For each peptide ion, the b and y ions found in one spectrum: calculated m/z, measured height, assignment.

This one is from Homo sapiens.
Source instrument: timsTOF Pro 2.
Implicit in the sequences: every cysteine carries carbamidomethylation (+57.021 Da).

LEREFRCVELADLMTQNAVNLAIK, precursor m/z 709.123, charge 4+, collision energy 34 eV
759.872 = 1.00 [b12²⁺]
842.509 = 0.94 [y8]
421.758 = 0.73 [y8²⁺]
881.934 = 0.69 [b14²⁺]
558.361 = 0.62 [y5]
666.840 = 0.62 [b10²⁺]
816.414 = 0.61 [b13²⁺]
528.278 = 0.59 [b4]
996.487 = 0.58 [b16²⁺]
657.429 = 0.47 [y6]
1071.616 = 0.45 [y10]
728.466 = 0.44 [y7]
932.458 = 0.44 [b15²⁺]
970.568 = 0.41 [y9]
991.478 = 0.41 [b7]
1089.028 = 0.34 [b18²⁺]
1053.509 = 0.28 [b17²⁺]
610.298 = 0.10 [b9²⁺]

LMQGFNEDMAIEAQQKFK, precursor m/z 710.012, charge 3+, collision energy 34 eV
422.276 = 1.00 [y3]
719.356 = 0.74 [y12²⁺]
878.422 = 0.72 [y15²⁺]
749.430 = 0.63 [y6]
849.911 = 0.63 [y14²⁺]
942.451 = 0.63 [y16²⁺]
439.740 = 0.62 [y7²⁺]
496.282 = 0.59 [y8²⁺]
1137.470 = 0.56 [b10]
597.321 = 0.53 [y10²⁺]
550.335 = 0.51 [y4]
1007.972 = 0.49 [y17²⁺]
776.377 = 0.49 [y13²⁺]
430.212 = 0.44 [b4]
935.393 = 0.43 [b8]
1308.662 = 0.41 [y11]
1062.594 = 0.40 [y9]
691.323 = 0.36 [b6]
531.801 = 0.35 [y9²⁺]
991.557 = 0.32 [y8]
1193.635 = 0.27 [y10]
654.834 = 0.26 [y11²⁺]
878.473 = 0.11 [y7]
373.190 = 0.10 [b3]
678.393 = 0.05 [y5]

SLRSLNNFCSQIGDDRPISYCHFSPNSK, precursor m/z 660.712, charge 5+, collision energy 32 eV
940.423 = 1.00 [y16²⁺]
557.341 = 0.98 [b5]
785.426 = 0.91 [b7]
393.217 = 0.82 [b7²⁺]
532.273 = 0.58 [y5]
466.751 = 0.56 [b8²⁺]
1060.995 = 0.53 [y18²⁺]
654.312 = 0.52 [b11²⁺]
679.341 = 0.49 [y6]
854.399 = 0.45 [y14²⁺]
445.241 = 0.42 [y4]
570.251 = 0.39 [y9²⁺]
444.257 = 0.36 [b4]
911.912 = 0.36 [y15²⁺]
932.495 = 0.36 [b8]
348.188 = 0.33 [y3]
671.383 = 0.29 [b6]
996.965 = 0.27 [y17²⁺]
816.400 = 0.16 [y7]
1226.526 = 0.13 [y10]

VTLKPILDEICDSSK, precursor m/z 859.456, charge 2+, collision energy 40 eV
953.388 = 1.00 [y8]
314.207 = 0.88 [b3]
442.302 = 0.88 [b4]
539.355 = 0.79 [b5]
838.361 = 0.73 [y7]
1122.677 = 0.71 [b10]
1276.609 = 0.66 [y11]
709.319 = 0.60 [y6]
765.523 = 0.52 [b7]
1571.799 = 0.49 [b14]
1066.472 = 0.41 [y9]
1397.734 = 0.35 [b12]
652.439 = 0.24 [b6]